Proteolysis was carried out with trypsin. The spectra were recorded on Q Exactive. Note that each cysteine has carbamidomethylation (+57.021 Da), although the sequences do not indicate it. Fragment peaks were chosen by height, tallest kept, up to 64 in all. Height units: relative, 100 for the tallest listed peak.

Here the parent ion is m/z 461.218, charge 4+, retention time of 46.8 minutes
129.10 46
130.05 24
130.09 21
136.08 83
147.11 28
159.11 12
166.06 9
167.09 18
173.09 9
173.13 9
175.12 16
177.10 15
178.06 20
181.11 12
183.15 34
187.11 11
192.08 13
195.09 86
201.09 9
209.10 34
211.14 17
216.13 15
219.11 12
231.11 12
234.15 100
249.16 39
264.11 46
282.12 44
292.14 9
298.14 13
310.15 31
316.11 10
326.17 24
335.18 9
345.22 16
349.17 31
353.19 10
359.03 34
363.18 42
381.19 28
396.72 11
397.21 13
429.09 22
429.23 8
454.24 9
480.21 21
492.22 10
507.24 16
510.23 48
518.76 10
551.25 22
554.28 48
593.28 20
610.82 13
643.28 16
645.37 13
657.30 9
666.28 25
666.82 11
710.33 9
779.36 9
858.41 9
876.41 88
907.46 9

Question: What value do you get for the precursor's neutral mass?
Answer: Applying (m/z − 1.00728) × 4 yields 1840.843 Da.

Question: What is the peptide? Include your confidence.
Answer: GHSVEFTAHPLDAMDSK, confident

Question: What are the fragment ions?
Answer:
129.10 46 y1-18
130.05 24 ?
130.09 21 y1-17
136.08 83 ?
147.11 28 y1
159.11 12 SV-28 internal
166.06 9 ?
167.09 18 a2
173.09 9 TA internal
173.13 9 ?
175.12 16 ?
177.10 15 ?
178.06 20 ?
181.11 12 AH-28 internal
183.15 34 PL-28 internal
187.11 11 SV internal
192.08 13 ?
195.09 86 b2
201.09 9 ?
209.10 34 AH internal
211.14 17 PL internal
216.13 15 y2-18
219.11 12 ?
231.11 12 ?
234.15 100 y2
249.16 39 ?
264.11 46 b3-18
282.12 44 b3
292.14 9 TAH-18 internal
298.14 13 ?
310.15 31 TAH internal
316.11 10 ?
326.17 24 PLD internal
335.18 9 ?
345.22 16 ?
349.17 31 y3
353.19 10 a4
359.03 34 ?
363.18 42 b4-18
381.19 28 b4
396.72 11 ?
397.21 13 PLDA internal
429.09 22 ?
429.23 8 ?
454.24 9 ?
480.21 21 y4
492.22 10 b5-18
507.24 16 y9^2
510.23 48 b5
518.76 10 ?
551.25 22 y5
554.28 48 ?
593.28 20 y11^2
610.82 13 ?
643.28 16 PLDAMD internal
645.37 13 ?
657.30 9 b6
666.28 25 y6
666.82 11 y12^2
710.33 9 ?
779.36 9 y7
858.41 9 y8-18
876.41 88 y8
907.46 9 ?